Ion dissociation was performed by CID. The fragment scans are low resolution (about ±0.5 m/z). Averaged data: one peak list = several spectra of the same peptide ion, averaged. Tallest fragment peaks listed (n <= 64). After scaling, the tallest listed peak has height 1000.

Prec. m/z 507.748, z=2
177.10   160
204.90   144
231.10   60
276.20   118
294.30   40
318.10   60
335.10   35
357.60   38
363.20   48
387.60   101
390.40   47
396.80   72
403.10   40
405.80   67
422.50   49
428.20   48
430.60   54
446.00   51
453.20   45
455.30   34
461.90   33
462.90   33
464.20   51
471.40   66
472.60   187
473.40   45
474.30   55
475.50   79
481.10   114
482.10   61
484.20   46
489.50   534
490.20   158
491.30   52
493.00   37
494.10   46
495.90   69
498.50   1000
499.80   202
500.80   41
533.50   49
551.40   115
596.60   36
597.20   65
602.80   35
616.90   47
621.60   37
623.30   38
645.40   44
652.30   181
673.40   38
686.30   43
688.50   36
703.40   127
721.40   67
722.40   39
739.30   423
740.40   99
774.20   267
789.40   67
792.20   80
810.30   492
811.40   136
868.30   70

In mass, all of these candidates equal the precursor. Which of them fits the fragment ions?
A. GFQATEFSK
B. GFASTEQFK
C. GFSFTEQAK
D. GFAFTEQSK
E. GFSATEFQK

B, i.e. GFASTEQFK. How many b and y ions match? 4 for A, 13 for B, 5 for C, 7 for D and 11 for E.

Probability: 0.99
What each peak is:
498.50	precursor-H2O++
810.30	y(7)+
739.30	y(6)+
652.30	y(5)+
177.10	a(2)+
204.90	b(2)+
811.40	y(7)+ isotope
703.40	b(7)-H2O+
551.40	y(4)+
740.40	y(6)+ isotope
868.30	b(8)+
464.20	b(5)+
363.20	b(4)+
335.10	a(4)+